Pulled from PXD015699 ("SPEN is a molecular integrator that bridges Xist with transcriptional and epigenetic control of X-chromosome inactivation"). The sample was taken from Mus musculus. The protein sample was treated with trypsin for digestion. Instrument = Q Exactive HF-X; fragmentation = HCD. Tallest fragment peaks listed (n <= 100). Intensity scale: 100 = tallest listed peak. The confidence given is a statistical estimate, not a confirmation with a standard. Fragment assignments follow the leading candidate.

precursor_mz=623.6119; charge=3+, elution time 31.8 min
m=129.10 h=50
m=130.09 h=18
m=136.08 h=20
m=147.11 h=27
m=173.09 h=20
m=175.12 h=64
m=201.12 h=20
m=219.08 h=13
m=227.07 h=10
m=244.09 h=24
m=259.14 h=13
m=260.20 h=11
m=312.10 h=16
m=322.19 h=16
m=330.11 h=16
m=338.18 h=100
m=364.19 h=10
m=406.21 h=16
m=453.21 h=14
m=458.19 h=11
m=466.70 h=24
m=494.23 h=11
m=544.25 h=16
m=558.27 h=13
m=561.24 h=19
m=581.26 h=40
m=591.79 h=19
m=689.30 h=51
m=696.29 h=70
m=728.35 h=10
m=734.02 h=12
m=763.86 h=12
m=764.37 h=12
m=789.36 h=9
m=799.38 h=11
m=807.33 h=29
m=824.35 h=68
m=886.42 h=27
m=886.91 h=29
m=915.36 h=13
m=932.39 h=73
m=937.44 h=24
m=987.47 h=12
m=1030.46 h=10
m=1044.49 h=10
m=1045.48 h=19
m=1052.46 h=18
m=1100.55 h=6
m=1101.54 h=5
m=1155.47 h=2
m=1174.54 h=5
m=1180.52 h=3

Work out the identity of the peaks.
{"y1": 175.12, "y2": 338.18, "y3": 453.21, "y4": 581.26, "y5": 696.29, "y6": 824.35, "y7": 937.44, "y8": 1052.46, "y9": 1180.52, "b2": 219.08, "b5": 561.24, "b6": 689.30, "b8": 932.39, "b8(2+)": 466.70, "b9": 1045.48, "y6-NH3": 807.33, "b8-NH3": 915.36, "b8-NH3(2+)": 458.19, "QD internal": 244.09, "immonium Y": 136.08}

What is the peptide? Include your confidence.
MSRDAQQDLQDQDYR
Confidence: high, 99%

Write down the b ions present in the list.
b2, b5, b6, b8 and b9.

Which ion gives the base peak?
At m/z 338.18: y2, corresponding to the last 2 residues (YR), charge 1+.

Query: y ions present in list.
y1, y2, y3, y4, y5, y6, y7, y8 and y9.